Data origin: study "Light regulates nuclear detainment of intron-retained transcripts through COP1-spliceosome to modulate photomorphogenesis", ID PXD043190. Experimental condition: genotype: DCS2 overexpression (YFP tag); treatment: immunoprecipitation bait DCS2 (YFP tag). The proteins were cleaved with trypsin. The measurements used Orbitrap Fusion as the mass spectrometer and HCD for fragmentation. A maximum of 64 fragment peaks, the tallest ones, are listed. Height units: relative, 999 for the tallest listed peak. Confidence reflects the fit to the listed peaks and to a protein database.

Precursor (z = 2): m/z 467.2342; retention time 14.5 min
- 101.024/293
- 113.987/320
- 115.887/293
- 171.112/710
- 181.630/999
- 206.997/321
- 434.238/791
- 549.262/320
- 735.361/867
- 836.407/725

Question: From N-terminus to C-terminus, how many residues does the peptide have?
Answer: Residues: 9.

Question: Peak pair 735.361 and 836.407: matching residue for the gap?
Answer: Subtraction gives 101.046, which matches the residue mass of threonine (T) (101.048).

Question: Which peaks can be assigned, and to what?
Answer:
* 434.238 = y4
* 549.262 = y5 +D
* 735.361 = y7 +SV
* 836.407 = y8 +T
* 171.112 = a2

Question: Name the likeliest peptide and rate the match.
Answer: PTSVDGTTR [high]

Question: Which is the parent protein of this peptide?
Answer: Phosphoglucan phosphatase DSP4, chloroplastic (DSP4, Q9FEB5), residues 341 to 349 (not unique: other genes encoding it, 3).

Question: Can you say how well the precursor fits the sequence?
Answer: Calculated m/z: 467.2354; error: -2.7 ppm.